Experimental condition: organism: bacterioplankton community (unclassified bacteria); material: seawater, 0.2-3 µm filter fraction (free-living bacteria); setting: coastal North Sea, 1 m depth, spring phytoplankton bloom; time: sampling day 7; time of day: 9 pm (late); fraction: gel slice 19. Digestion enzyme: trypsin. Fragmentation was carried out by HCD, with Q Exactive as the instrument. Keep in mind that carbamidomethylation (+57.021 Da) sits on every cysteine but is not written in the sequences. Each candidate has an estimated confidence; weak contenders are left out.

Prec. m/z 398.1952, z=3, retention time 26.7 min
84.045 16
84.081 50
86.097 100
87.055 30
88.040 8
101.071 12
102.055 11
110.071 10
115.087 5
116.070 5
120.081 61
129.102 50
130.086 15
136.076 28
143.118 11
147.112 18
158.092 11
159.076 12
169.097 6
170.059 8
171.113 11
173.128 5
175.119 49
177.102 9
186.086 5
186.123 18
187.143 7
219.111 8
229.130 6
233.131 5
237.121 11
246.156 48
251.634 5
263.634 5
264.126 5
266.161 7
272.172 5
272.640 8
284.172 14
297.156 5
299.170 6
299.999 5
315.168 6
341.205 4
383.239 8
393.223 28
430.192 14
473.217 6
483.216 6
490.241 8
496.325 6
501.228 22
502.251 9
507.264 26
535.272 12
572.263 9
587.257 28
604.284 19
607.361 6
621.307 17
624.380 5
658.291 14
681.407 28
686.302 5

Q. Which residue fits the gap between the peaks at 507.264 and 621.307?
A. Taking the difference yields 114.043, in agreement with asparagine (N), residue mass 114.043.

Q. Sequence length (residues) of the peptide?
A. Number of residues: 11.

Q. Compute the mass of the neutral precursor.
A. The expression (m/z − 1.00728) × 3 evaluates to 1191.564 Da.

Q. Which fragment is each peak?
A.
175.119  y1
246.156  y2
393.223  y3
507.264  y4
621.307  y5
186.123  b2
315.168  b3
430.192  b4
501.228  b5
572.263  b6
686.302  b7
158.092  y1-NH3
229.130  y2-NH3
490.241  y4-NH3
604.284  y5-NH3
169.097  b2-NH3
297.156  b3-H2O
483.216  b5-H2O
84.045  imm(E-H2O)
84.081  imm(K-NH3)
87.055  imm(N)
88.040  imm(D)
102.055  imm(E)
120.081  imm(F)

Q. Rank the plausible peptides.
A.
1. GKEDAANNFAR (99%)